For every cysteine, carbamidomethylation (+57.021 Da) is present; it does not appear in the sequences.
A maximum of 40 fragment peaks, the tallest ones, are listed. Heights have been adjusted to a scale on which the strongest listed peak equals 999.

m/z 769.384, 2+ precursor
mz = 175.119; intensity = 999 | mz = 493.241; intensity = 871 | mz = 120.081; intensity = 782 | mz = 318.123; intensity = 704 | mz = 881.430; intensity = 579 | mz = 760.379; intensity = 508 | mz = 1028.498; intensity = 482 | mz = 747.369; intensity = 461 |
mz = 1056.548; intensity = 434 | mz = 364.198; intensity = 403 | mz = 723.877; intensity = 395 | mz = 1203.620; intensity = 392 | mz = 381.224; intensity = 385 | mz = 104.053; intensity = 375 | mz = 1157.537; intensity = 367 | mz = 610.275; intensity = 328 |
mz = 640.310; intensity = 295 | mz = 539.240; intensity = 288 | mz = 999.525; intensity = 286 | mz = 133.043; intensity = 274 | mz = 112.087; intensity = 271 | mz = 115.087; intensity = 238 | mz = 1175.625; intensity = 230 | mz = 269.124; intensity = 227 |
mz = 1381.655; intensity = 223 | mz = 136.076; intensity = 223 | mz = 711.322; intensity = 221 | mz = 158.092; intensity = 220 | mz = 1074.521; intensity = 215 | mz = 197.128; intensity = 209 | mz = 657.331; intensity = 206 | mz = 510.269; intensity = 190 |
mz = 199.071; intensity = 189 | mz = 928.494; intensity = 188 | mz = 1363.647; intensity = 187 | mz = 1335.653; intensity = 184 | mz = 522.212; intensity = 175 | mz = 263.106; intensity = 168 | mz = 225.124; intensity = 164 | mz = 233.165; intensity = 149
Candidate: (-17.03)-QLREFLGTAGFCR
Match confidence: 0.99
Runners-up: none
Modifications: cyclisation to pyroglutamate on the N-terminus
Monoisotopic mass: 1536.7507 Da
Explained intensity: 79%
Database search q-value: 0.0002
Precursor neutral mass: 1536.753 Da
Order not shown by the fragments: Q1-L2, L6-G7
Ions assigned: y1 +R at 175.119, y4 +GFC at 539.240, y5 +A at 610.275, y6 +T at 711.322, y8 +LG at 881.430, y9 +F at 1028.498, y10 +E at 1157.537, b2 +(-17.03)-QL at 225.124, b3 +R at 381.224, b4 +E at 510.269, b5 +F at 657.331, b8 +LGT at 928.494, b9 +A at 999.525, b10 +G at 1056.548, b11 +F at 1203.620, b12 +C at 1363.647, y1-NH3 at 158.092, y2-NH3 at 318.123, y4-NH3 at 522.212, b3-NH3 at 364.198, b4-NH3 at 493.241, b5-NH3 at 640.310, a2 at 197.128, a11 at 1175.625, a12 at 1335.653, parent-H2O^2 at 760.379, imm R-NH3 at 112.087, imm F at 120.081, imm C(cam) at 133.043

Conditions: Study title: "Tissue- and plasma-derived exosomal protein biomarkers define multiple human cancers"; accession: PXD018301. The study's record names Homo sapiens and Mus musculus. Peptides were generated by digestion with trypsin. Fragmentation type: HCD.